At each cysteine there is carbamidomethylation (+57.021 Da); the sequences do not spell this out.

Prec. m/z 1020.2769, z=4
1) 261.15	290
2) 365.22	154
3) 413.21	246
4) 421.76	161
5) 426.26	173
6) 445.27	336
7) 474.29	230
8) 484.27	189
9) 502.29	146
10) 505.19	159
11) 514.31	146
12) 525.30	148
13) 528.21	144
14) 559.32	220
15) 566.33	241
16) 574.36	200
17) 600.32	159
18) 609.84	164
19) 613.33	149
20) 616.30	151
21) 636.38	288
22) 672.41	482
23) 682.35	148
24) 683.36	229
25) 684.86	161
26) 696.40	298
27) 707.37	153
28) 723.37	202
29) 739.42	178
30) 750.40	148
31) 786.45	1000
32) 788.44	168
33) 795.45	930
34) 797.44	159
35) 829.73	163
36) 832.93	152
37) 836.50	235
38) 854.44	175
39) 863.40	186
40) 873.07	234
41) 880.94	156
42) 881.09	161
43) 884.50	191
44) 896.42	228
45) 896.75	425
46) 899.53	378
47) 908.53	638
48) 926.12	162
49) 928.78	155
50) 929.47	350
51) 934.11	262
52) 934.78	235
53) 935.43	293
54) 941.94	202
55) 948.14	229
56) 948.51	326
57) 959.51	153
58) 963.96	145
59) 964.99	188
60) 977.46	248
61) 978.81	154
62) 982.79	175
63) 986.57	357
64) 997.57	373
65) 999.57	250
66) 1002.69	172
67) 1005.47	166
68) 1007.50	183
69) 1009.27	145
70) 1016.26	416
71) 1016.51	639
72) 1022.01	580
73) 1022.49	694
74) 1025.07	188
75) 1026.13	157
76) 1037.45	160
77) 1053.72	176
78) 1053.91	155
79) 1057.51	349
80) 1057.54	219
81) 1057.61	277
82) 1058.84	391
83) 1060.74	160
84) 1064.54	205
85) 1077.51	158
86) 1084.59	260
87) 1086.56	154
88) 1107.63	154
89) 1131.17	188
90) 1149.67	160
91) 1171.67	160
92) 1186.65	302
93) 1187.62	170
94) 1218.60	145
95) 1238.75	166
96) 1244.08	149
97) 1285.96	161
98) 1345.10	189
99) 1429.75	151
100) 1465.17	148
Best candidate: KPCPVQIVLAHEDDHNFELDEEALEQILLQEHIR 0.60 / anything else 0.40
Peak annotations: 795.45 [y6], 908.53 [y7], 896.75 [b23^3 13C], 1057.51 [b27^3], 696.40 [y11^2], 934.11 [b24^3], 566.33 [y9-18^2], 896.42 [b23^3], 829.73 [b21^3], 1149.67 [y9], 1244.08 [b21^2], 682.35 [y5], 1465.17 [b25^2], 1218.60 [b31^3]
Likely co-fragmented peptide: TVPPAVTGITFLSGGQSEEEASINLNAINK, 3+, precursor 1019.86. Ions: 445.27 [y4], 559.32 [y5], 786.45 [y7], 899.53 [y8], 986.57 [y9]

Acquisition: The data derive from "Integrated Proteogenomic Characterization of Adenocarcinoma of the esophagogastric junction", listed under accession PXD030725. The origin of the sample is Homo sapiens. Recorded for this sample: material: esophagogastric junction tissue. Protease: trypsin. Which instrument? autoflex.